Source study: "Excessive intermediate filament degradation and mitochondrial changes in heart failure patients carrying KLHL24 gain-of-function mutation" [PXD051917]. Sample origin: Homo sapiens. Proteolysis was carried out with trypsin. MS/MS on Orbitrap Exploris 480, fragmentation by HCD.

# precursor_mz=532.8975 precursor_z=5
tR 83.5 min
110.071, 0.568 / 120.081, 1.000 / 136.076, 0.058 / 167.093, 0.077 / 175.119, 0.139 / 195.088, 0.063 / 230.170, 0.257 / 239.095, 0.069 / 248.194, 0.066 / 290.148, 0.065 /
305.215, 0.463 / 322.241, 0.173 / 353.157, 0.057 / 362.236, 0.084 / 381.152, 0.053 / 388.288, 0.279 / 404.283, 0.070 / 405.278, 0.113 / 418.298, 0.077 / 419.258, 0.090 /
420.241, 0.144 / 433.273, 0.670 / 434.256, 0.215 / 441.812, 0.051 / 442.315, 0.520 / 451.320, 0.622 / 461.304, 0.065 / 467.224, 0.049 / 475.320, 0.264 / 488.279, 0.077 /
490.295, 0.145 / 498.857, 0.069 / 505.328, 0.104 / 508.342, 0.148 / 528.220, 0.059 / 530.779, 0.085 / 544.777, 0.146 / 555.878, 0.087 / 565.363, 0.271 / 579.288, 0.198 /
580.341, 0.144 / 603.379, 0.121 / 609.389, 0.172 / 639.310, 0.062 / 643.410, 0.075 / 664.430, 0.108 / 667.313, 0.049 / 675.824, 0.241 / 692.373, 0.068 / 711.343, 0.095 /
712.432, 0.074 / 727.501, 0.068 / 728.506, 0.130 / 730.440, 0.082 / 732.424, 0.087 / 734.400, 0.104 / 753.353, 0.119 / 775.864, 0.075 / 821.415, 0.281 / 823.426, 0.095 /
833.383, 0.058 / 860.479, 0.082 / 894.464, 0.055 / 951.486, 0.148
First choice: [TMTpro]-QFQDAGHFDAENIK[TMTpro]K[TMTpro] (very high)
Formula: C101[13C]21H189N25[15N]6O34
Calculated mass: 2659.4540 Da
Error: -1.1 ppm
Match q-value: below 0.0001
From protein: Spectrin alpha chain, non-erythrocytic 1 (SPTAN1, Q13813)
Residues: 743-757
Observed mass: 2659.451 Da
Order not shown by the fragments: Q3-D4, F8-D9
Assigned peaks: 120.08 -> Imm-F | 433.27 -> b1 | 451.32 -> y1 | 110.07 -> Imm-H | 442.32 -> y2++ | 305.22 -> cleaved tag | 675.82 -> b9++ | 951.49 -> b6 | 544.78 -> b7++ | 580.34 -> b2 | 405.28 -> a1 | 711.34 -> b10++ | 823.43 -> b4 | 555.88 -> y4++ | 167.09 -> int(GH-CO) | 775.86 -> b11++ | 498.86 -> y3++ | 195.09 -> int(GH) | 894.46 -> b5 | 381.15 -> int(DAGH) | 667.31 -> b9-NH3++